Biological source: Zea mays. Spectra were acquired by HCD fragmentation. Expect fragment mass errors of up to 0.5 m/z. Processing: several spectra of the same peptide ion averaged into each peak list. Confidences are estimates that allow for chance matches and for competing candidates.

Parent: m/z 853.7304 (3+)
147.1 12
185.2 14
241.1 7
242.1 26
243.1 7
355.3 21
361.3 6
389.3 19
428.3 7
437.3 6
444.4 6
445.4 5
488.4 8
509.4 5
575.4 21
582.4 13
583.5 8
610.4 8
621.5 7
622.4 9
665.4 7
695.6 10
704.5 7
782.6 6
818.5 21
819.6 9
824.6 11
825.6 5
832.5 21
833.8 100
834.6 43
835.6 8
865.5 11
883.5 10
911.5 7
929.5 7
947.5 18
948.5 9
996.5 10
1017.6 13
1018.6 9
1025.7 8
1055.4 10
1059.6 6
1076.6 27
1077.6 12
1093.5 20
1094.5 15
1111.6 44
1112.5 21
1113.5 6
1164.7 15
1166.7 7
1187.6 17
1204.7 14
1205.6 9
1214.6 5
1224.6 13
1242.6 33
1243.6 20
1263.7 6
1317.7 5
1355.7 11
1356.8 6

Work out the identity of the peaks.
147.1 y1 +K
389.3 y3 +LE
488.4 y4 +V
575.4 y5 +S
704.5 y6 +E
818.5 y7 +N
947.5 y8 +E
1076.6 y9 +E
1204.7 y10 +Q
1317.7 y11 +L
782.6 y13++ +DM
883.5 b8
996.5 b9 +L
1111.6 b10 +D
1242.6 b11 +M
1355.7 b12 +L
929.5 y8-H2O
1059.6 y9-NH3
1187.6 y10-NH3
621.5 b6-H2O
865.5 b8-H2O
1093.5 b10-H2O
1224.6 b11-H2O
361.3 a4
819.6 y7 13C
948.5 y8 13C
1077.6 y9 13C
1094.5 b10-H2O 13C
1112.5 b10 13C
1205.6 y10 13C
1243.6 b11 13C
1356.8 b12 13C

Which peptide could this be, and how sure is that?
EASTLHDELDMLQEENESVLEK (prob. 0.99)

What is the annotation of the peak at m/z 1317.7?
The signal at m/z 1317.7 corresponds to y11, namely the last 11 residues (LQEENESVLEK), charge 1+.

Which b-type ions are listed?
b8, b9, b10, b11 and b12.

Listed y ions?
y1, y3, y4, y5, y6, y7, y8, y9, y10, y11 and y13.